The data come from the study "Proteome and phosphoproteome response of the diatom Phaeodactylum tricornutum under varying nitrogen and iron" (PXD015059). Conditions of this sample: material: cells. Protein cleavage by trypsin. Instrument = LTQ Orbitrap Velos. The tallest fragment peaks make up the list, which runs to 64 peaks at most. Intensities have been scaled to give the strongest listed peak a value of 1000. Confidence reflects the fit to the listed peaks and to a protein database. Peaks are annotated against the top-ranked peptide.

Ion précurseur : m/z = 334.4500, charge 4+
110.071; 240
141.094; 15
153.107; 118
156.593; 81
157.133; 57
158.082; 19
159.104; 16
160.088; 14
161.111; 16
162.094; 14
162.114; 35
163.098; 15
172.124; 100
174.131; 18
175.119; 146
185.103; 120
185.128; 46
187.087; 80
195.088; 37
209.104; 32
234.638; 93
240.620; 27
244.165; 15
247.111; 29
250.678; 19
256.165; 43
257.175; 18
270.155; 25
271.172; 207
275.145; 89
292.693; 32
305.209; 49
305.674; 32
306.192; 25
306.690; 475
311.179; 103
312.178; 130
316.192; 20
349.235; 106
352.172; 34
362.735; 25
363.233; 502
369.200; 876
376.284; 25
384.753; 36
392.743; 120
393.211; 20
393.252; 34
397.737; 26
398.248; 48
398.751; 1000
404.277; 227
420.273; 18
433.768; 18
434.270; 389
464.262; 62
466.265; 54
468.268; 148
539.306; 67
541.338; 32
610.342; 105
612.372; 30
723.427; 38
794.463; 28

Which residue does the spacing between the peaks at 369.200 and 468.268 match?
A gap of 99.068 fits valine (V), residue mass 99.068.

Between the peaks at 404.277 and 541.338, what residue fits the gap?
The interval measures 137.061 and matches histidine (H), residue mass 137.059.

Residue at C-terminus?
The residue is arginine (R).

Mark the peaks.
110.071  imm(H)
156.593  y(2)^2
157.133  int AL-CO
175.119  y(1)
185.103  y(3)^2
185.128  int AL
195.088  int GH
209.104  int HA
234.638  y(4)^2
256.165  int ALA
270.155  y(5)^2
271.172  b(2)^2
305.674  y(6)^2
306.690  b(3)^2
311.179  y(9)^3
312.178  y(2)
352.172  y(3)-NH3
363.233  b(4)^2
369.200  y(3)
376.284  a(1)
397.737  y(8)^2
398.751  b(5)^2
404.277  b(1)
434.270  b(6)^2
466.265  y(9)^2
468.268  y(4)
539.306  y(5)
541.338  b(2)
610.342  y(6)
612.372  b(3)
723.427  y(7)
794.463  y(8)

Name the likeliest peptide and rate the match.
[iTRAQ8plex]-VHALAAVGHR (prob. 90%)

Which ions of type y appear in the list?
y1, y2, y3, y4, y5, y6, y7, y8 and y9.

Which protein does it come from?
Glycine cleavage system P protein (GDCP, B7G5Z8), residues 393 to 402.